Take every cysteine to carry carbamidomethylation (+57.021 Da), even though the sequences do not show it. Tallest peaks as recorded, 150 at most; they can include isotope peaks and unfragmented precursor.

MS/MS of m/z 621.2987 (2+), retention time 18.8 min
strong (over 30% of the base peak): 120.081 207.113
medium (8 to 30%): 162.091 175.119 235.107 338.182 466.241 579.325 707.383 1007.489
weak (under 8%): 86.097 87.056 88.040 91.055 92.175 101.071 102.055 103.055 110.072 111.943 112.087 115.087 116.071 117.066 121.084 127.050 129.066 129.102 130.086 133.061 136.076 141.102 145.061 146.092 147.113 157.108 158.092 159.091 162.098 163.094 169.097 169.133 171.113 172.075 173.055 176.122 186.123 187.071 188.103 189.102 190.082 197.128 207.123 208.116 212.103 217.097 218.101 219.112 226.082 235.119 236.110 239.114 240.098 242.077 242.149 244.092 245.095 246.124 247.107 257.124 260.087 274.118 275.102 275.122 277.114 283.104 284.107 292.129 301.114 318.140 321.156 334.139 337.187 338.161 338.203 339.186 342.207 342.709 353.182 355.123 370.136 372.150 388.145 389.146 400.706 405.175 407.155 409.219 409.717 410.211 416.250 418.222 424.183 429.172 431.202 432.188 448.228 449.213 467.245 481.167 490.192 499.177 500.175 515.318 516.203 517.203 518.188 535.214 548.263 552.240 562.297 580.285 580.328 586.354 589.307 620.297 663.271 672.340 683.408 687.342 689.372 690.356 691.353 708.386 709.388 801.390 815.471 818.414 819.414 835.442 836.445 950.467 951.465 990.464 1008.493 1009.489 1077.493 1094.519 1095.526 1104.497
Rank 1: FSGDQQLQYR
Conf.: very high, 99%
Competing matches: n/a
PTMs: none | Monoisotopic mass: 1240.5836 Da | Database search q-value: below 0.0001 | Protein: Lipoprotein (VSAL_I1297, B6EK32) | Organism: Aliivibrio salmonicida | Order not shown by the fragments: none
Fragment matches:
* 120.08 = immonium F
* 207.11 = a2
* 175.12 = y1
* 338.18 = y2
* 579.33 = y4
* 466.24 = y3
* 235.11 = b2
* 707.38 = y5
* 1007.49 = y8
* 101.07 = immonium Q
* 86.10 = immonium L/I
* 580.33 = y4+i
* 835.44 = y6
* 1008.49 = y8+i
* 121.08 = immonium F+i
* 260.09 = internal SGD
* 1094.52 = y9
* 708.39 = y5+i
* 274.12 = b3-H2O
* 217.10 = b2-H2O
* 301.11 = internal GDQ
* 467.25 = y3+i
* 1095.53 = y9+i
* 244.09 = internal DQ
* 145.06 = internal SG
* 818.41 = y6-NH3
* 836.45 = y6+i
* 173.06 = internal GD
* 407.16 = b4
* 339.19 = y2+i
* 208.12 = a2+i
* 690.36 = y5-NH3
* 158.09 = y1-NH3
* 136.08 = immonium Y
* 388.15 = internal SGDQ
* 127.05 = internal SG-H2O
* 321.16 = y2-NH3
* 449.21 = y3-NH3
* 950.47 = y7
* 242.15 = internal QL
* 257.12 = internal QQ
* 819.41 = y6-NH3+i
* 562.30 = y4-NH3
* 88.04 = immonium D
* 112.09 = immonium R-NH3
* 292.13 = b3
* 951.47 = y7+i
* 117.07 = internal SG-CO
* 236.11 = b2+i
* 429.17 = internal GDQQ
* 1009.49 = y8+2i
* 389.15 = internal SGDQ+i
* 372.15 = internal DQQ
* 242.08 = internal SGD-H2O
* 1077.49 = y9-NH3
* 418.22 = y6²⁺
* 990.46 = y8-NH3
* 176.12 = y1+i
* 448.23 = y3-H2O
* 275.12 = b3-H2O+i
* 245.10 = internal DQ+i
* 535.21 = b5
* 157.11 = y1-H2O
* 518.19 = b5-NH3
* 218.10 = b2-H2O+i
* 663.27 = b6
* 709.39 = y5+2i

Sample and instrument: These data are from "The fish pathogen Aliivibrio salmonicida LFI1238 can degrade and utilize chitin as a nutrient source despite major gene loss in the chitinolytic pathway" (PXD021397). Species of origin: Aliivibrio salmonicida LFI1238. Digestion was done with trypsin. Spectra were acquired by HCD fragmentation; the instrument was Q Exactive.